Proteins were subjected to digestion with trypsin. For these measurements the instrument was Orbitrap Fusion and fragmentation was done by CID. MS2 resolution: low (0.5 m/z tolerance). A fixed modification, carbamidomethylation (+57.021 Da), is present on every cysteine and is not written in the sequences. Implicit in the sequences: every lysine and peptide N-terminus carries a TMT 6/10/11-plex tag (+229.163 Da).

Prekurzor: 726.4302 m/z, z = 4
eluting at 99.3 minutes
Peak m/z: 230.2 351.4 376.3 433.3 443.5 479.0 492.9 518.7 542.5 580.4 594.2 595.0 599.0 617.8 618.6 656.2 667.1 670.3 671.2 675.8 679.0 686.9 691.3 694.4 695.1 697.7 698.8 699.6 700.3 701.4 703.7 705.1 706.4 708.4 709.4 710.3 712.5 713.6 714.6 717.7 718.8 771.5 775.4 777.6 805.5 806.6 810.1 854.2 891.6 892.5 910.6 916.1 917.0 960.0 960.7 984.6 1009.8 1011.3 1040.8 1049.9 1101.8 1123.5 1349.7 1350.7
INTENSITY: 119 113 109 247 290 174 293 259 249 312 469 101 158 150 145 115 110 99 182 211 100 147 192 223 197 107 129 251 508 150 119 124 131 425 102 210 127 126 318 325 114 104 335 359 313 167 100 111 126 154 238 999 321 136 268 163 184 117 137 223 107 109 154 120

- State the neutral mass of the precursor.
  2901.692 Da. Working: subtract the proton mass 1.00728 from the m/z, then multiply by 4.

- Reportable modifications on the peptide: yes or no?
  Modifications to report: none.

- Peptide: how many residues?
  Residue count: 18.

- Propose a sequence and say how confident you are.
  KNPSVVIKPEACSPQFGK 99%

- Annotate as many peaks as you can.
  700.3,b13(3+)
594.2,b10(3+)
708.4,y4
777.6,b8(2+)
775.4,b15(3+)
805.5,y5
580.4,y3
492.9,b5(2+)
443.5,b4(2+)
542.5,b6(2+)
433.3,y2
910.6,y12(2+)
1049.9,b13(2+)
675.8,y10(2+)
1009.8,y14(2+)
806.6,y5 isotope
984.6,b5
599.0,b7(2+)
892.5,y6
1349.7,y10
1040.8,b13-H2O(2+)
960.0,y13(2+)
1350.7,y10 isotope
351.4,b2(2+)
854.2,y11(2+)
1123.5,y8
376.3,y1
1101.8,y16(2+)
709.4,y4 isotope

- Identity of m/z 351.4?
  m/z: 351.4 | Ion: b2(2+) | Description: the first 2 residues (KN), charge 2+